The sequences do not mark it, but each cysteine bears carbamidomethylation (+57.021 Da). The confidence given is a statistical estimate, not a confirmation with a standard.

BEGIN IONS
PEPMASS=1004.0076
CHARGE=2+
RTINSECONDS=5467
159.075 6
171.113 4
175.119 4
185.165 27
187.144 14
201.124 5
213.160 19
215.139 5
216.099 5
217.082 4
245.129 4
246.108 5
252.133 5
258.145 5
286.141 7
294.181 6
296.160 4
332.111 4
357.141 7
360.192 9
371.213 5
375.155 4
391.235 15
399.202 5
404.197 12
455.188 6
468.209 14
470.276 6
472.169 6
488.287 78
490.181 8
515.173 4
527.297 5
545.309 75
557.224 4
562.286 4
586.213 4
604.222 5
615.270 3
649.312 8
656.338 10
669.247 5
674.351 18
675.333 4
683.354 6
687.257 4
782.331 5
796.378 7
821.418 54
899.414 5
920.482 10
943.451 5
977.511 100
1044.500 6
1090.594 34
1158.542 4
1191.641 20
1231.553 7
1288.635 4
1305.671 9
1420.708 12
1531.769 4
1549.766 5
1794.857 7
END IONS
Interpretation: IVTGSEDNTIGVFEGPPFK (prob. 99%)
Error: +0.5 ppm; Explained intensity: 75%; Backbone bonds with an ion: 13 of 18; Measured neutral mass: 2006.001 Da
Peaks accounted for: 159.075 = int(TG), 171.113 = int(IG), 185.165 = a2, 187.144 = int(TI-CO), 201.124 = int(VT), 213.160 = b2, 215.139 = int(TI), 216.099 = int(NT), 217.082 = int(SE), 245.129 = int(PF), 246.108 = int(TGS), 252.133 = int(GPP), 258.145 = int(VTG), 294.181 = y2, 332.111 = int(SED), 391.235 = y3, 399.202 = int(GPPF), 470.276 = y4-H2O, 488.287 = y4, 545.309 = y5, 656.338 = y6-H2O, 674.351 = y6, 821.418 = y7, 899.414 = b9-H2O, 920.482 = y8, 977.511 = y9, 1090.594 = y10, 1191.641 = y11, 1420.708 = y13, 1549.766 = y14, 1794.857 = y17

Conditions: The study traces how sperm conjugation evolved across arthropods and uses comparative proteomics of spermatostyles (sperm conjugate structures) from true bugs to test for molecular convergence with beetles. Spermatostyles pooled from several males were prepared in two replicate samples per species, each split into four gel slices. The sample: organism: Cuerna striata; material: spermatostyles (pooled from several males); extract: SDS-PAGE gel slice, in-gel tryptic digest; fraction: gel slice 3. The enzyme used for digestion was trypsin. Instrument for these spectra: Orbitrap Fusion Lumos.